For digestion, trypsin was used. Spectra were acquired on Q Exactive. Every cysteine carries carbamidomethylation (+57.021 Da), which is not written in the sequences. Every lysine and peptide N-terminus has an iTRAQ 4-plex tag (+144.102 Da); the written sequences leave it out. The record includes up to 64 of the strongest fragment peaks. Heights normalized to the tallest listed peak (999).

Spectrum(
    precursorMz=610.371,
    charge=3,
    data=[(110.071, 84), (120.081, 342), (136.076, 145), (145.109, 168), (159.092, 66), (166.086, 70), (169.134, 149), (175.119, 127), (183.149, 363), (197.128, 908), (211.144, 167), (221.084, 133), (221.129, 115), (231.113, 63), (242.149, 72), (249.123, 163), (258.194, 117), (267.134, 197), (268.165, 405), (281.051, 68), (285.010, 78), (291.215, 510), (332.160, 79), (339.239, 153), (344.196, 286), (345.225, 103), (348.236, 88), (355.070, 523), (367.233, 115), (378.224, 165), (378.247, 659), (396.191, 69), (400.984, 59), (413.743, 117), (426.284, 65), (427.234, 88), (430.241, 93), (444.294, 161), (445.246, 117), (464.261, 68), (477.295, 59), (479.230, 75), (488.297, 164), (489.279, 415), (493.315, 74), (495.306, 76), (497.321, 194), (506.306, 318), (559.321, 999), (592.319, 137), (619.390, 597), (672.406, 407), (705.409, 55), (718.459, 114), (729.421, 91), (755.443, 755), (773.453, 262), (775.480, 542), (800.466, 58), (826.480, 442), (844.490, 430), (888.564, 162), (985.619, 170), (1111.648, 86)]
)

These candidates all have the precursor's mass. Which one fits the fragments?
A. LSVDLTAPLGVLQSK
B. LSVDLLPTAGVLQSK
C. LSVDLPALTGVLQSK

A

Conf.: almost certain, 99%
Marked peaks:
145.109: tag ion
183.149: PL-CO internal
211.144: PL internal
242.149: LQ internal
258.194: b1
268.165: PLG internal
291.215: y1
345.225: b2
367.233: PLGV internal
378.247: y2
426.284: b3-H2O
444.294: b3
488.297: y3-H2O
489.279: y3-NH3
493.315: y8++
506.306: y3
559.321: b4
619.390: y4
672.406: b5
718.459: y5
755.443: b6-H2O
773.453: b6
775.480: y6
826.480: b7-H2O
844.490: b7
888.564: y7
985.619: y8
1111.648: b10